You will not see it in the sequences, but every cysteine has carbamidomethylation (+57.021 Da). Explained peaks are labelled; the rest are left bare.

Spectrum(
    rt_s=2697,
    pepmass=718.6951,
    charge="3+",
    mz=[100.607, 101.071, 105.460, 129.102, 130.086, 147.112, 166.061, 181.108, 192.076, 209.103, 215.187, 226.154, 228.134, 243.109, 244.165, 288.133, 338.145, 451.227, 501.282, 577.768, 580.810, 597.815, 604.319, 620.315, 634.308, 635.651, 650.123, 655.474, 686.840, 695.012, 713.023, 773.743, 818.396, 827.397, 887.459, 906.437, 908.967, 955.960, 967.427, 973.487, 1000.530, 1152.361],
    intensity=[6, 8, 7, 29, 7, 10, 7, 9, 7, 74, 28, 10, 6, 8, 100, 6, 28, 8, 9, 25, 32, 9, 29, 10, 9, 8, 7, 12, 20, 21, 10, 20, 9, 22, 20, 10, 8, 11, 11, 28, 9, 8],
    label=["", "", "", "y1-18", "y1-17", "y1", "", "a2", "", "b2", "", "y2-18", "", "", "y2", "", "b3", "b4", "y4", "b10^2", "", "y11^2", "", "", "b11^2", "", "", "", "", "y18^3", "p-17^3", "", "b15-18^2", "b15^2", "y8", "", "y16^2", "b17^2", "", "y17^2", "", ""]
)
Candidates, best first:
* AHELKEHN[Deamidated]GHITGIDWAPK | 90%
Theoretical neutral mass: 2153.0654 Da
Explained intensity: 64%
Bond coverage: 10 of 18
Measured neutral mass: 2153.063 Da
Stretches of unproven order: K5-N8, G9-H10, T12-D15, W16-A17

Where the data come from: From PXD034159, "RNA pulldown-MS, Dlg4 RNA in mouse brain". The sample derives from Mus musculus. Sample details: material: brain lysate; extract: RNA pulldown eluate (biotin elution). For digestion, trypsin was used. Spectra from Q Exactive HF.